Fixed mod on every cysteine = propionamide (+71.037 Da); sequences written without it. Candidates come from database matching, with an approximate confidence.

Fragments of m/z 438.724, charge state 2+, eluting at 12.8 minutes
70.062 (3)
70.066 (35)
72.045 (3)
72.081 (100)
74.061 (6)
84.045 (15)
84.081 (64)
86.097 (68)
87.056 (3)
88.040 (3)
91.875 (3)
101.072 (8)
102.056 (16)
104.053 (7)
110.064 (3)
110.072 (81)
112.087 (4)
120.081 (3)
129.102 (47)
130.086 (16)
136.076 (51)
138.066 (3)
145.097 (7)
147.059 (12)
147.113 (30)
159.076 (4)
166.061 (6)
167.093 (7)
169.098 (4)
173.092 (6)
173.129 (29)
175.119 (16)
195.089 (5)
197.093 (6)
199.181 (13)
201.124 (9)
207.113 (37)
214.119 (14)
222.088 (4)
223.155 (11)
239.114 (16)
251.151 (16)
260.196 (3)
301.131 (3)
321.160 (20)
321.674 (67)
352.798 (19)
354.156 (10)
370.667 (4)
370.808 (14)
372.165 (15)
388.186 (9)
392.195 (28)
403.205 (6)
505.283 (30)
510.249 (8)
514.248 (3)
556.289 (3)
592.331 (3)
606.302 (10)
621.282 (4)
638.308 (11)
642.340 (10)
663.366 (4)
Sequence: AYHLACK [high, 99%]
Elemental formula: C39H61N11O10S | Theoretical neutral mass: 875.4324 Da | Matched intensity: 57% | Protein: Protein kinase C and casein kinase substrate in neurons protein 1 (PACSIN1, Q9BY11) | Location: 159-165 | Taxon: Homo sapiens | Measured neutral mass: 875.433 Da
Peak identities:
70.062 (3) (unassigned)
70.066 (35) (unassigned)
72.045 (3) (unassigned)
72.081 (100) (unassigned)
74.061 (6) (unassigned)
84.045 (15) (unassigned)
84.081 (64) (immonium K-17)
86.097 (68) (immonium L/I)
87.056 (3) (unassigned)
88.040 (3) (unassigned)
91.875 (3) (unassigned)
101.072 (8) (unassigned)
102.056 (16) (unassigned)
104.053 (7) (unassigned)
110.064 (3) (unassigned)
110.072 (81) (immonium H)
112.087 (4) (unassigned)
120.081 (3) (unassigned)
129.102 (47) (y(1)-18)
130.086 (16) (y(1)-17)
136.076 (51) (immonium Y)
138.066 (3) (unassigned)
145.097 (7) (unassigned)
147.059 (12) (unassigned)
147.113 (30) (y(1))
159.076 (4) (unassigned)
166.061 (6) (unassigned)
167.093 (7) (unassigned)
169.098 (4) (unassigned)
173.092 (6) (unassigned)
173.129 (29) (unassigned)
175.119 (16) (unassigned)
195.089 (5) (unassigned)
197.093 (6) (unassigned)
199.181 (13) (unassigned)
201.124 (9) (unassigned)
207.113 (37) (a(2))
214.119 (14) (unassigned)
222.088 (4) (unassigned)
223.155 (11) (int(HL-28))
239.114 (16) (unassigned)
251.151 (16) (int(HL))
260.196 (3) (unassigned)
301.131 (3) (int(YH))
321.160 (20) (y(2))
321.674 (67) (y(5)^2)
352.798 (19) (unassigned)
354.156 (10) (b(3)-18)
370.667 (4) (unassigned)
370.808 (14) (unassigned)
372.165 (15) (b(3))
388.186 (9) (unassigned)
392.195 (28) (y(3))
403.205 (6) (y(6)^2)
505.283 (30) (y(4))
510.249 (8) (unassigned)
514.248 (3) (unassigned)
556.289 (3) (b(5))
592.331 (3) (unassigned)
606.302 (10) (unassigned)
621.282 (4) (unassigned)
638.308 (11) (unassigned)
642.340 (10) (y(5))
663.366 (4) (unassigned)

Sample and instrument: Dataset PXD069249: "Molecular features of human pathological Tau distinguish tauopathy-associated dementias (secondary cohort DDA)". Species: Homo sapiens. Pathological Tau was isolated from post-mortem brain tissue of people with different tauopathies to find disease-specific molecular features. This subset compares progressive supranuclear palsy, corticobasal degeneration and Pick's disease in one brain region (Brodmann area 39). Brain homogenised, sarkosyl-insoluble fraction isolated, FASP digestion with trypsin, C18 desalting; nanoLC (120 min gradient, C18) on Q Exactive, label-free DDA with HCD. The proteins underwent trypsin digestion. Tandem mass spectra were obtained on Q Exactive HF by means of HCD fragmentation.